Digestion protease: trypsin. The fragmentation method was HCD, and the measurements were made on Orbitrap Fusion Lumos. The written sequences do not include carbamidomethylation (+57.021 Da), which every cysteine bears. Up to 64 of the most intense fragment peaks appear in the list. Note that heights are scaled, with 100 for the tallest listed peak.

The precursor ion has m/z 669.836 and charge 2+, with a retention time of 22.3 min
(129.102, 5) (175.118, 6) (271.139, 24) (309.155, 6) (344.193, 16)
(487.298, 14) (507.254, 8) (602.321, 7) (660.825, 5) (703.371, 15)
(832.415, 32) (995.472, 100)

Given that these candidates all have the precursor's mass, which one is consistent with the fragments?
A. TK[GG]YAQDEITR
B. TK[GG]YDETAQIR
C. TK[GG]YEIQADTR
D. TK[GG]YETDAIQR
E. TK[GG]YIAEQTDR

D, TK[GG]YETDAIQR.

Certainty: 99%
What each peak is:
| m/z | ion |
|---|---|
| 175.118 | y1 |
| 487.298 | y4 |
| 602.321 | y5 |
| 703.371 | y6 |
| 832.415 | y7 |
| 995.472 | y8 |
| 344.193 | b2 |
| 507.254 | b3 |
| 660.825 | precursor-18(2+) |